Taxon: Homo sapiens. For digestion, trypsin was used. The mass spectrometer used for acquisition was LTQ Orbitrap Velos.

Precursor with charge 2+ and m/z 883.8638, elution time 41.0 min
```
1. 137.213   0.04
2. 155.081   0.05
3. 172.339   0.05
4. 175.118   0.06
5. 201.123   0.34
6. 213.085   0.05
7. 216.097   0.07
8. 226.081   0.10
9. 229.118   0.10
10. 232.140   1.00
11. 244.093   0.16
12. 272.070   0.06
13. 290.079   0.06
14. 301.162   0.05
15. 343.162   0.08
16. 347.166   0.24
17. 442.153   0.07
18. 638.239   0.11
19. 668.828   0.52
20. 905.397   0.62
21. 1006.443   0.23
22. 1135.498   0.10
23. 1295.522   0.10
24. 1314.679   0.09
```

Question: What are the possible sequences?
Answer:
- DINEC[Carbamidomethyl]ETPGIC[Carbamidomethyl]MN[Deamidated]GR, confident

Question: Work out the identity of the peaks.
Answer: 175.118 y1, 232.140 y2, 347.166 y3, 638.239 y5, 905.397 y8, 1006.443 y9, 1135.498 y10, 1295.522 y11, 229.118 b2, 343.162 b3, 201.123 a2, 155.081 int(PG), 216.097 int(NE-CO), 226.081 int(NE-H2O), 244.093 int(NE), 272.070 int(EC[Carbamidomethyl]-H2O), 290.079 int(EC[Carbamidomethyl])

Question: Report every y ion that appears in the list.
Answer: y1, y2, y3, y5, y8, y9, y10 and y11.

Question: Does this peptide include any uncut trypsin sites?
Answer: No, none.